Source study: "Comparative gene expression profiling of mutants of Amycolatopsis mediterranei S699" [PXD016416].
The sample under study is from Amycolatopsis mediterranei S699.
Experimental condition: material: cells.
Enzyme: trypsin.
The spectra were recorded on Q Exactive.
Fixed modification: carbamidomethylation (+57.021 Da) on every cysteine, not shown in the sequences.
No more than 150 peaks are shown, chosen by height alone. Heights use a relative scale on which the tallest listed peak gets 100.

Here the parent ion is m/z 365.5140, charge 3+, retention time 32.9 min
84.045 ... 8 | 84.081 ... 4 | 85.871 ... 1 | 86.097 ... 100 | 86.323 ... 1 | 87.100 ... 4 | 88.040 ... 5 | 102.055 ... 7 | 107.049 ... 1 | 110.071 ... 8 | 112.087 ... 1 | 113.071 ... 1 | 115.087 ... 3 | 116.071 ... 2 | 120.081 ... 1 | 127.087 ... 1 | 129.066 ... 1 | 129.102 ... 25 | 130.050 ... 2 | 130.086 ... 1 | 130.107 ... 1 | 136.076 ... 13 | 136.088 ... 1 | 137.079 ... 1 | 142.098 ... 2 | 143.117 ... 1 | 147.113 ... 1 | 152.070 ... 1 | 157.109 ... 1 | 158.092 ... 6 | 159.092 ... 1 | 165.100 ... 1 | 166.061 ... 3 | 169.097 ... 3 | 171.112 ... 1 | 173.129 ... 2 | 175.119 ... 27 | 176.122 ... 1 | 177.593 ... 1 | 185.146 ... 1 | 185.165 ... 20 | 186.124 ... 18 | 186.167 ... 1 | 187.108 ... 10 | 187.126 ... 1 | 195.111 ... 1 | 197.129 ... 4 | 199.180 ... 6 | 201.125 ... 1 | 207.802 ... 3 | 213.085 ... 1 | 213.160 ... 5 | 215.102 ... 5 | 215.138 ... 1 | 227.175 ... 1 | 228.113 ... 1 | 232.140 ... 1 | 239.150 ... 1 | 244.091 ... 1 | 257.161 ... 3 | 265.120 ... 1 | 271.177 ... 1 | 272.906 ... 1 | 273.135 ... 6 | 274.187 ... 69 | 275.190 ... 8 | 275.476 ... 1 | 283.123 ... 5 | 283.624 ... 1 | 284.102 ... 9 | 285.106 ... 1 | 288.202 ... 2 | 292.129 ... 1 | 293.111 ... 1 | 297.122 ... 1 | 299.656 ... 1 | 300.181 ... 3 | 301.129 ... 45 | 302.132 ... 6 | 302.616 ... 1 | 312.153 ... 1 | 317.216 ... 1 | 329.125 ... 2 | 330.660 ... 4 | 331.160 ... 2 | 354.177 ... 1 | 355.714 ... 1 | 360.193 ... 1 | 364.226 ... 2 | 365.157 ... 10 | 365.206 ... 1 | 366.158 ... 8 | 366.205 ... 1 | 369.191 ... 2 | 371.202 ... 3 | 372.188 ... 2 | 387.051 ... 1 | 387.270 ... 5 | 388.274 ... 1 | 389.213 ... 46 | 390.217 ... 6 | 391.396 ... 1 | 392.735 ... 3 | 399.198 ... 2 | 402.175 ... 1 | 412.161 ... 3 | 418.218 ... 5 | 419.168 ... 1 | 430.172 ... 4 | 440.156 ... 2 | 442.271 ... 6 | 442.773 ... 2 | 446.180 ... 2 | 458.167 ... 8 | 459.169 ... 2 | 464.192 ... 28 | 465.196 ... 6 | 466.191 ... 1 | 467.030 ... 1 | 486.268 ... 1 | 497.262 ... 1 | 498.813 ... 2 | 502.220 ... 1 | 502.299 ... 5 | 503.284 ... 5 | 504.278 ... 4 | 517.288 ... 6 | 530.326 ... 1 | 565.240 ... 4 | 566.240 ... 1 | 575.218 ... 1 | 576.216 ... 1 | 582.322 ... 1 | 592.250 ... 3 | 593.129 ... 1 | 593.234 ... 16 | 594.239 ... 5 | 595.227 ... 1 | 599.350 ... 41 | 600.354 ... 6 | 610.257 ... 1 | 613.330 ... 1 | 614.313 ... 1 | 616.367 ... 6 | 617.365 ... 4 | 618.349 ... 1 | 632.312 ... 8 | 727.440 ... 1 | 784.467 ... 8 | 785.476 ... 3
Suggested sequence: YHYEIDVR, probability 0.99
Formula: C50H71N13O15 | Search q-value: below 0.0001 | Taxon: Amycolatopsis mediterranei | Precursor neutral mass: 1093.520 Da | Stretches of unproven order: Y1-H2
Fragment annotation: 175.119 y1 | 274.187 y2 | 389.213 y3 | 195.111 y3^2 | 502.299 y4 | 301.129 b2 | 464.192 b3 | 593.234 b4 | 297.122 b4^2 | 157.109 y1-18 | 158.092 y1-17 | 257.161 y2-17 | 371.202 y3-18 | 372.188 y3-17 | 613.330 y5-18 | 614.313 y5-17 | 446.180 b3-18 | 575.218 b4-18 | 402.175 b6-18^2 | 273.135 a2 | 565.240 a4 | 187.108 int DV-28 | 215.102 int DV | 265.120 int YE-28 | 293.111 int YE | 412.161 int HYE-18 | 430.172 int HYE | 84.045 imm E-18 | 86.097 imm L/I | 88.040 imm D | 102.055 imm E | 110.071 imm H | 112.087 imm R-17 | 136.076 imm Y | 87.100 imm L/I 13C | 137.079 imm Y 13C | 176.122 y1 13C | 275.190 y2 13C | 302.132 b2 13C | 390.217 y3 13C | 465.196 b3 13C | 566.240 a4 13C | 576.216 b4-18 13C | 594.239 b4 13C